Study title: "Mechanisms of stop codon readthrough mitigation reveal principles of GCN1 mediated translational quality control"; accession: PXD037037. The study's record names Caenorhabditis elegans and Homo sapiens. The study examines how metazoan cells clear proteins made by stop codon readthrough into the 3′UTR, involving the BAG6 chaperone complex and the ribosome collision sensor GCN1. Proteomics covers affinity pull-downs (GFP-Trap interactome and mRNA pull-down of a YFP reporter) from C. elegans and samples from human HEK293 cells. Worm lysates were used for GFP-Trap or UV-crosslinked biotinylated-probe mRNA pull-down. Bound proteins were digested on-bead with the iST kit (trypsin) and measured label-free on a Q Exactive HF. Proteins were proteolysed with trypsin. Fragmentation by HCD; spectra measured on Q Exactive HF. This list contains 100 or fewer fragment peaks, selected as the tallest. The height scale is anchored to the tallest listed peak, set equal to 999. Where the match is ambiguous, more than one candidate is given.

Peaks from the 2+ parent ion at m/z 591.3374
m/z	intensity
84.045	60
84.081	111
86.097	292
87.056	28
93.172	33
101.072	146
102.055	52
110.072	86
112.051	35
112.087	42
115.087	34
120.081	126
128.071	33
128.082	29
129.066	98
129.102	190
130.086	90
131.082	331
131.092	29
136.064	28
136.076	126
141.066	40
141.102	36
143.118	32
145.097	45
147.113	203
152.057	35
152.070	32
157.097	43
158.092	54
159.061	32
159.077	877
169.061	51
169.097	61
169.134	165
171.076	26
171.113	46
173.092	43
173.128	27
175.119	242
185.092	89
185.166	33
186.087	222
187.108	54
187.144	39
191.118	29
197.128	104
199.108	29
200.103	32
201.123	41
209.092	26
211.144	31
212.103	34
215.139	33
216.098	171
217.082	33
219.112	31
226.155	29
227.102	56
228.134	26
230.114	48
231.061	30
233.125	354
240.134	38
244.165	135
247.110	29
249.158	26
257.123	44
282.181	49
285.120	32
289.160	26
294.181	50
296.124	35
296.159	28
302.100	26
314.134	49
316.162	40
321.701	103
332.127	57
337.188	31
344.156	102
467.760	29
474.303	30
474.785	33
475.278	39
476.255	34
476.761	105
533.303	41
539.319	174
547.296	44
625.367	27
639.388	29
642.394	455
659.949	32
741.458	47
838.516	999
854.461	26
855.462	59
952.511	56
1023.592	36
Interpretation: SAGQPVPALK[Carboxymethyl]R
Confidence: fair
Could also be: -
Neutral mass: 1180.660 Da
What each peak is: {"84.05": "imm(Q-NH3)", "86.10": "imm(L/I)", "101.07": "imm(Q)", "112.09": "imm(R-NH3)", "129.07": "int(AG)", "131.08": "a2", "141.07": "b2-H2O", "141.10": "int(PA-CO)", "158.09": "y1-NH3", "159.08": "b2", "169.10": "int(PA)", "169.13": "int(PV-CO)", "175.12": "y1", "186.09": "int(GQ)", "197.13": "int(PV)", "216.10": "b3", "257.12": "int(AGQ)", "282.18": "int(PAL)", "294.18": "int(PVP)", "316.16": "a4", "321.70": "y5²⁺", "344.16": "b4", "474.30": "y3", "475.28": "y8-NH3²⁺", "625.37": "y5-NH3", "642.39": "y5", "741.46": "y6", "838.52": "y7", "1023.59": "y9"}